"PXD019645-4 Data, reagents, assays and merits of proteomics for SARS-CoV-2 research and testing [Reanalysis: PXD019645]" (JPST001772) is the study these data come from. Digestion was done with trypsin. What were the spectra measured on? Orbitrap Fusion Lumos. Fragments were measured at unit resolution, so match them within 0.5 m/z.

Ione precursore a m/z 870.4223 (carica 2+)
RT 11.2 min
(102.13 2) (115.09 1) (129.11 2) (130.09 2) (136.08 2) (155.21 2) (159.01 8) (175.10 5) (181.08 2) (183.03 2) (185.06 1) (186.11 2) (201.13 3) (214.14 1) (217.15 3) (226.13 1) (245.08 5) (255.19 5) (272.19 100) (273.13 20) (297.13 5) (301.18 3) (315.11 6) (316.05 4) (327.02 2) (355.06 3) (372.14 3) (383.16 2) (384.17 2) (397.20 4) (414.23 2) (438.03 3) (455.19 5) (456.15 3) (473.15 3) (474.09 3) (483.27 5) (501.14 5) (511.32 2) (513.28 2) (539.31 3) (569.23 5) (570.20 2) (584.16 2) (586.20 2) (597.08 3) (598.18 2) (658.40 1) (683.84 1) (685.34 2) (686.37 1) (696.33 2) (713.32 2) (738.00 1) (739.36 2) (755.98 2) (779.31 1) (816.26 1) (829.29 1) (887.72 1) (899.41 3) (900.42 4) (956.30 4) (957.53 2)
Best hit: EANWLVAGPGAETGDPR
Match probability: 99%
Modifications: none | Chemical formula: C75H114N22O26 | Theoretical neutral mass: 1738.8275 Da | Bond coverage: 7 of 16 | Observed mass: 1738.830 Da | Order not shown by the fragments: E1-A2, L5-V6, A7-G8, P9-D15
Fragment annotation: 175.10: y1+ | 272.19: y2+ | 899.41: y9+ | 201.13: b2+ | 315.11: b3+ | 501.14: b4+ | 713.32: b6+ | 255.19: y2-NH3+ | 297.13: b3-H2O+ | 483.27: b4-H2O+ | 696.33: b6-NH3+ | 473.15: a4+ | 586.20: a5+ | 159.01: imm. W